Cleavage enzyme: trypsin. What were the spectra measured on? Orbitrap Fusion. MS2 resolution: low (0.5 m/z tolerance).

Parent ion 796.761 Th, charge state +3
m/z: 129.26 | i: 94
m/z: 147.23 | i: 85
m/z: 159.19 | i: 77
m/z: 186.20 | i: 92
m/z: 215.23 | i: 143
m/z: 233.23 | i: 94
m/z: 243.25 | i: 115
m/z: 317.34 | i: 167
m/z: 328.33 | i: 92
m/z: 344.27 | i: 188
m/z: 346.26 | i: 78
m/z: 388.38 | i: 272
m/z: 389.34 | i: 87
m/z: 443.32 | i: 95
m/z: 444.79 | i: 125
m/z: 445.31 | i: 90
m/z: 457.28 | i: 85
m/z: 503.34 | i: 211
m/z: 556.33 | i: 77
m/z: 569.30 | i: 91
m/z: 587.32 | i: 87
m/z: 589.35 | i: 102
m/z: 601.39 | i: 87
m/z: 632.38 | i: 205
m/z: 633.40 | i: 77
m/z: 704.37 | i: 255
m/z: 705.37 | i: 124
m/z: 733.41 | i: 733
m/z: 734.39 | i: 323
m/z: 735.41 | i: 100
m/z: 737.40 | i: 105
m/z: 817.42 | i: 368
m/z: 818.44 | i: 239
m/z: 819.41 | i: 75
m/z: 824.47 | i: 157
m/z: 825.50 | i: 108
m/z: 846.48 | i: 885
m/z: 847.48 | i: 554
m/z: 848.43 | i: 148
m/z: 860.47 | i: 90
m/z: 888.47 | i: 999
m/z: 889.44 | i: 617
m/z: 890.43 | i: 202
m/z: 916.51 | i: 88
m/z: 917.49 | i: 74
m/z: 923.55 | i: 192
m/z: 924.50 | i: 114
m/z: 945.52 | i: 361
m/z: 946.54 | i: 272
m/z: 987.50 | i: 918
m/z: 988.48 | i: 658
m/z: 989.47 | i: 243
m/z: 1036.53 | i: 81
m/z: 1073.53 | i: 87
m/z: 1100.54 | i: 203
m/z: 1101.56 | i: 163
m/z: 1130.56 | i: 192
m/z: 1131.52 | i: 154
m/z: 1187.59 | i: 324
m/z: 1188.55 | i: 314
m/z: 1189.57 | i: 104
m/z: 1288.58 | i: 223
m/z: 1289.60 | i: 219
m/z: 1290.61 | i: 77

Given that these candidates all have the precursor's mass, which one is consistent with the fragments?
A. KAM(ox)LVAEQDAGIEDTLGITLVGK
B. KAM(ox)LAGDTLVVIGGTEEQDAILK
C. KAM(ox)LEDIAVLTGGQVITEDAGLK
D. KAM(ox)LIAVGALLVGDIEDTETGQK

Answer: C
Matched b and y ions by option: 4 for A, 6 for B, 22 for C and 3 for D.

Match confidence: almost certain, 99%
Peak annotations:
147.23 → y1
317.34 → y3
159.19 → y3^2
388.38 → y4
503.34 → y5
632.38 → y6
733.41 → y7
846.48 → y8
945.52 → y9
1073.53 → y10
1187.59 → y12
1288.58 → y13
589.35 → b5
704.37 → b6
817.42 → b7
888.47 → b8
444.79 → b8^2
987.50 → b9
1100.54 → b10
601.39 → b11^2
1036.53 → b20^2
443.32 → b4-NH3
860.47 → a8
1130.56 → y11 or y22^2
389.34 → y4 iso1
633.40 → y6 iso1
705.37 → b6 iso1
734.39 → y7 iso1
818.44 → b7 iso1
847.48 → y8 iso1
889.44 → b8 iso1
946.54 → y9 iso1
988.48 → b9 iso1
1101.56 → b10 iso1
1289.60 → y13 iso1